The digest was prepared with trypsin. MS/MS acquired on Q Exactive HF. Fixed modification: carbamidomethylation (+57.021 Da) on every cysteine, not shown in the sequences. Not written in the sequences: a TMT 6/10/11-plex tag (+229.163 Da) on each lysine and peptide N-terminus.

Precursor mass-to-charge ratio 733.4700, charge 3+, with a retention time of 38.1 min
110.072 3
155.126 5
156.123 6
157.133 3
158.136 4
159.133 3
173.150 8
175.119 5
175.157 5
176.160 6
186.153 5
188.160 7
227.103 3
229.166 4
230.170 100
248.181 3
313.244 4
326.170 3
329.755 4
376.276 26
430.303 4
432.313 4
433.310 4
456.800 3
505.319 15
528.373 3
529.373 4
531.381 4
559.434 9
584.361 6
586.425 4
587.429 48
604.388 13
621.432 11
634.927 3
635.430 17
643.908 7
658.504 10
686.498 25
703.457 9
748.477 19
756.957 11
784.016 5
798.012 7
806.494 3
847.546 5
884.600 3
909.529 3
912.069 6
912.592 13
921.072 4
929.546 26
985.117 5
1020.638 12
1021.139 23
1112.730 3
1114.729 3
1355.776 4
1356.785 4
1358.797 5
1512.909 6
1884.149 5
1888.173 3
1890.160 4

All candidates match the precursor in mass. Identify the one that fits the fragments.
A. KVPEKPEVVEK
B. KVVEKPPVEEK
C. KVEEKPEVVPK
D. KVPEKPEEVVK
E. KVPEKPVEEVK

Option: A; peptide: KVPEKPEVVEK.

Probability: 99%
Ion assignments: [(376.276, "y1"), (505.319, "y2"), (604.388, "y3"), (703.457, "y4"), (929.546, "y6"), (643.908, "y7(2+)"), (1512.909, "y9"), (756.957, "y9(2+)"), (806.494, "y10(2+)"), (587.429, "b1"), (686.498, "b2"), (912.592, "b4"), (456.800, "b4(2+)"), (635.430, "b5(2+)"), (748.477, "b7(2+)"), (798.012, "b8(2+)"), (847.546, "b9(2+)"), (912.069, "b10(2+)"), (559.434, "a1"), (658.504, "a2"), (884.600, "a4"), (227.103, "int(PE)"), (326.170, "int(VPE)"), (584.361, "int(PEK)"), (909.529, "int(PEKPEV)"), (230.170, "tag ion")]